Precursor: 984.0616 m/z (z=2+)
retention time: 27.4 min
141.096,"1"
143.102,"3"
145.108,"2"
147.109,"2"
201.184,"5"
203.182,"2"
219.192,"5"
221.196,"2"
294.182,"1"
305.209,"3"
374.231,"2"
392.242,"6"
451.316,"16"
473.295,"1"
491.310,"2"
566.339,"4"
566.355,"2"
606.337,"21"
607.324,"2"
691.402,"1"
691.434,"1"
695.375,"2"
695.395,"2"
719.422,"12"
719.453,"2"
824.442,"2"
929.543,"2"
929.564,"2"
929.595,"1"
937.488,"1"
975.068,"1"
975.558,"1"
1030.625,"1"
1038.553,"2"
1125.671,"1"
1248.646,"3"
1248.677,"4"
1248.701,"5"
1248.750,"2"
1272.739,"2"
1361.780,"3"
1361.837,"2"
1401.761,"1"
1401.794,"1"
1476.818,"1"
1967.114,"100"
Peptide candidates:
1. [iTRAQ8plex]-SVDLPLTLEEN[Deamidated]K[iTRAQ8plex] - 0.99
Elemental formula: C73[13C]14H147N19[15N]2O29 | Explained intensity: 78% | Bonds covered: 10 of 11 | Observed mass: 1966.109 Da | Order taken from the database: P5-L6
Assignments: 392.242 b1, 451.316 y1, 473.295 b2-H2O, 491.310 b2, 566.339 y2, 606.337 b3, 695.395 y3, 719.422 b4, 824.442 y4, 929.564 b6, 975.068 parent-H2O^2+, 975.558 parent-NH3^2+, 1030.625 b7, 1038.553 y6, 1125.671 b8-H2O, 1248.701 y8, 1272.739 b9, 1361.780 y9, 1401.794 b10, 1476.818 y10, 1967.114 parent

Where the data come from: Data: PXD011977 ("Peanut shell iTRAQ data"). Material from Arachis hypogaea was analysed. Experimental condition: run type: fraction series; material: shell; extract: high-pH reversed-phase peptide fraction; itraq channels: mixed treatment conditions. The sample was digested using trypsin. The mass spectrometer was TripleTOF 5600.